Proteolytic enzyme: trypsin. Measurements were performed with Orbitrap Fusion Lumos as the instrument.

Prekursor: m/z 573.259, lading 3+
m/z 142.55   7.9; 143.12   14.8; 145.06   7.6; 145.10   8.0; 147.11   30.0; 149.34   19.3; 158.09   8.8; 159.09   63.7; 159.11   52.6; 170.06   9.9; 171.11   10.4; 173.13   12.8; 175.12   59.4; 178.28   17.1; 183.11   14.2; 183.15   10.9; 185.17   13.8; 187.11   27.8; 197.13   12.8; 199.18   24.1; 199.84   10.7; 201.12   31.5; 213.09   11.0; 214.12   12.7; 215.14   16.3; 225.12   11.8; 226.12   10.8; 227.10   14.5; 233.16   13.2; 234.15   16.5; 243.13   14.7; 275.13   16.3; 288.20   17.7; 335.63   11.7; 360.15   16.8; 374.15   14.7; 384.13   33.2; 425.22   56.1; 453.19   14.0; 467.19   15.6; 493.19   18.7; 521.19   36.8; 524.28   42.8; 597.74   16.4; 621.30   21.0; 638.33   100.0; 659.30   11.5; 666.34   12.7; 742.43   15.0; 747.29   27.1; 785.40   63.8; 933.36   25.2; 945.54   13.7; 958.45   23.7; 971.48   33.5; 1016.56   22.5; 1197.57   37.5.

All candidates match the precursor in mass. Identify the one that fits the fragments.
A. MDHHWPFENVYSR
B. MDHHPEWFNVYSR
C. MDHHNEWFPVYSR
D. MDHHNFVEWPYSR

Option: B; peptide: MDHHPEWFNVYSR. Count the b and y ions that match: 8 for A, 14 for B, 7 for C and 5 for D.

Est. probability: 0.99
Interpreted peaks:
638.33 y5
785.40 y6
159.09 imm(W)
175.12 y1
425.22 y3
524.28 y4
1197.57 y9
521.19 b4
971.48 y7
384.13 b3
747.29 b6
933.36 b7
621.30 y5-NH3
597.74 b9^2
467.19 b7^2
374.15 b6^2
227.10 int(PE)
214.12 int(NV)
659.30 y10-NH3^2
158.09 y1-NH3